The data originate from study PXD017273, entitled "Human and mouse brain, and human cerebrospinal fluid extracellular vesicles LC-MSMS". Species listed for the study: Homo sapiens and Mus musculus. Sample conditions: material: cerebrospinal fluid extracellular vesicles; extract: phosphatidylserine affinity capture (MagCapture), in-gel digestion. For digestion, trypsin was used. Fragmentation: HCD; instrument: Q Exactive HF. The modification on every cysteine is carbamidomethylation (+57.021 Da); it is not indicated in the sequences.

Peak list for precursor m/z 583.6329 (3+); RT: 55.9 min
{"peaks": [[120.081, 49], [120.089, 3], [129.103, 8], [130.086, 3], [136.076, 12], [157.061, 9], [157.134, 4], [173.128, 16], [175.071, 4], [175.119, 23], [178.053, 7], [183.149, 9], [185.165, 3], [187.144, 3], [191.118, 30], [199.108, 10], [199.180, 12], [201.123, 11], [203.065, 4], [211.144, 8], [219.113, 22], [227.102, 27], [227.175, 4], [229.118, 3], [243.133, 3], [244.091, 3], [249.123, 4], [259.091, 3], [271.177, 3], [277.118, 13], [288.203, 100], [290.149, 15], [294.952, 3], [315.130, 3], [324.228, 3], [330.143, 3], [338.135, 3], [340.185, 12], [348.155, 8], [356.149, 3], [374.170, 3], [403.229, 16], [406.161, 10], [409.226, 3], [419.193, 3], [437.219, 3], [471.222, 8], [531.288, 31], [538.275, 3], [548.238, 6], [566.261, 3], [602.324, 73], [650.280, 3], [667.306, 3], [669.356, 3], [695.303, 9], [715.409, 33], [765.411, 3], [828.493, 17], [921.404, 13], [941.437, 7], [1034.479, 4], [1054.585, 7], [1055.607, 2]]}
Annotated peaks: y1 +R = 175.12; y2 +I = 288.20; y3 +D = 403.23; y4 +Q = 531.29; y5 +A = 602.32; y6 +L = 715.41; y7 +L = 828.49; y9 +PE = 1054.59; b2 +FA = 219.11; b3 +A = 290.15; b4 +F = 437.22; b5 +E = 566.26; b6 +E = 695.30; b8 +PE = 921.40; b9 +L = 1034.48; y2-NH3 = 271.18; a2 = 191.12; a4 = 409.23; a6 = 667.31; internal EP-CO = 199.11; internal LL-CO = 199.18; internal DI-CO = 201.12; internal EP = 227.10; internal LL = 227.18; internal DI = 229.12; internal EL = 243.13; internal QD = 244.09; internal FE-CO = 249.12; internal EE = 259.09; internal FE = 277.12; internal AQD = 315.13; internal AFE-H2O = 330.14; internal PEL = 340.19; internal AFE = 348.16; internal FEE = 406.16; internal AAFE = 419.19; F immonium = 120.08
Top hit: FAAFEEPELLAQDIR
Confidence: secure
Mods: none; Precursor error: -0.7 ppm; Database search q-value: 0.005; From protein: Epoxide hydrolase 1 (EPHX1, P07099); Species: Homo sapiens; Residues whose order the peaks leave open: F1-A2, P7-E8